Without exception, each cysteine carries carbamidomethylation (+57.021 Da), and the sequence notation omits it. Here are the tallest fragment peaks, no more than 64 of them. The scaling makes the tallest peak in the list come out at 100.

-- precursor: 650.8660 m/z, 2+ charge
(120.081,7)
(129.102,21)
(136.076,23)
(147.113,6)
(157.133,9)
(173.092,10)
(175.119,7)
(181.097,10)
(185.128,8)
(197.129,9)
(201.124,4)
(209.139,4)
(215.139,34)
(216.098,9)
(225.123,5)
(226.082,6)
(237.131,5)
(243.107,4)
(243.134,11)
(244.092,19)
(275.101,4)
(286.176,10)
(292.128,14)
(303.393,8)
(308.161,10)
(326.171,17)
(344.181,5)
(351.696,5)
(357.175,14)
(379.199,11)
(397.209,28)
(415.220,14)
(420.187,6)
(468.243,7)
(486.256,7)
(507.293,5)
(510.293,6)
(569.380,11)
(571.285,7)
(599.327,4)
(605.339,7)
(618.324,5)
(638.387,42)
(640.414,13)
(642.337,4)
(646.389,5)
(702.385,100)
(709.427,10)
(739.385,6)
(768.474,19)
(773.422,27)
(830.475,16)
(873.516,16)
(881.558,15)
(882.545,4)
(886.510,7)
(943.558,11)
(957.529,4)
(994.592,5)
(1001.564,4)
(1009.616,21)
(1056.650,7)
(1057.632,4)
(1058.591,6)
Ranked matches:
1. EITALAPPTM[+15.9949]KI, 0.98
PTMs: oxidation on M10 | Chemical formula: C58H101N13O18S | Share of listed intensity explained: 45% | Backbone bonds with an ion: 6 of 11 | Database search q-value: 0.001 | Measured neutral mass: 1299.717 Da | Order taken from the database: E1-I2, P8-I12
Fragment ions: {"215.14": "a2", "225.12": "b2-H2O", "243.13": "b2", "286.18": "int(ITA)", "326.17": "b3-H2O", "344.18": "b3", "351.70": "y6++", "397.21": "b4-H2O", "415.22": "b4", "510.29": "b5-H2O", "605.34": "y5", "638.39": "y6-CH4SO", "702.39": "y6", "709.43": "y7-CH4SO", "773.42": "y7", "886.51": "y8", "994.59": "y10-CH4SO", "1058.59": "y10"}

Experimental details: Proteins were cut into peptides with trypsin. How were the ions fragmented? By HCD.